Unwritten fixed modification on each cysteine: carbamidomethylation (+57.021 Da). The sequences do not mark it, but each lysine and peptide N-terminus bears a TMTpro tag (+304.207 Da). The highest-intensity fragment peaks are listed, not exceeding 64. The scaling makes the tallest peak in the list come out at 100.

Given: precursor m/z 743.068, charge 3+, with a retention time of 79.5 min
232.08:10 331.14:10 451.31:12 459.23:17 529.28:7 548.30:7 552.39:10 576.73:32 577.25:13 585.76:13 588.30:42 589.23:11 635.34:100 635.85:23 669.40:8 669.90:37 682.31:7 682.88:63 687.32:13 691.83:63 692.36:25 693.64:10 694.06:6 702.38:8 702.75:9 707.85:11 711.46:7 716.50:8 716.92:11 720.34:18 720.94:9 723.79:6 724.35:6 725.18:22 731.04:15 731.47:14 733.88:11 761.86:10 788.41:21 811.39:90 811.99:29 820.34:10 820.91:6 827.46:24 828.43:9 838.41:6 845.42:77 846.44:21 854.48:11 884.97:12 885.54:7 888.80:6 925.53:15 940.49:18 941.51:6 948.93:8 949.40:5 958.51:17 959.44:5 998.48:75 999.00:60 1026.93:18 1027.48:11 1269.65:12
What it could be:
1) IDGTYASTGVLGTVEQVGR - secure, 99%
Elemental formula: C90[13C]7H160N24[15N]2O33; Calculated mass: 2226.1817 Da; Intensity explained: 65%; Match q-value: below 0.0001; Order not fixed by the main ion series: I1-Y5, S7-G9
Matched peaks: 232.08 (y2) | 331.14 (y3) | 459.23 (y4) | 588.30 (y5) | 687.32 (y6) | 788.41 (y7) | 845.42 (y8) | 958.51 (y9) | 529.28 (y10^2) | 854.48 (b5) | 925.53 (b6) | 585.76 (b9^2) | 1269.65 (b10) | 635.34 (b10^2) | 691.83 (b11^2) | 720.34 (b12^2) | 820.34 (b14^2) | 884.97 (b15^2) | 948.93 (b16^2) | 998.48 (b17^2) | 1026.93 (b18^2) | 669.40 (y6-H2O) | 827.46 (y8-H2O) | 576.73 (b9-H2O^2) | 682.88 (b11-H2O^2) | 711.46 (b12-H2O^2) | 761.86 (b13-H2O^2) | 811.39 (b14-H2O^2) | 589.23 (y5 isotope) | 846.44 (y8 isotope) | 959.44 (y9 isotope)

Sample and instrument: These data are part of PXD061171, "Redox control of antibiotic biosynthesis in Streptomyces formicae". Sampled organism(s): Streptomyces formicae. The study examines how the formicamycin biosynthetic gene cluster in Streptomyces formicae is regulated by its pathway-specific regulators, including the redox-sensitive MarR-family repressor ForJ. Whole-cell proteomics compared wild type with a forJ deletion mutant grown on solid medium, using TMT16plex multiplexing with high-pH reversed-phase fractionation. Recorded for this sample: material: whole-cell biomass; medium: SFM agar; time: 5 days growth. The protease used was trypsin. The instrument in this experiment was Orbitrap Eclipse; ions were fragmented by CID. Fragment tolerance: 0.5 m/z.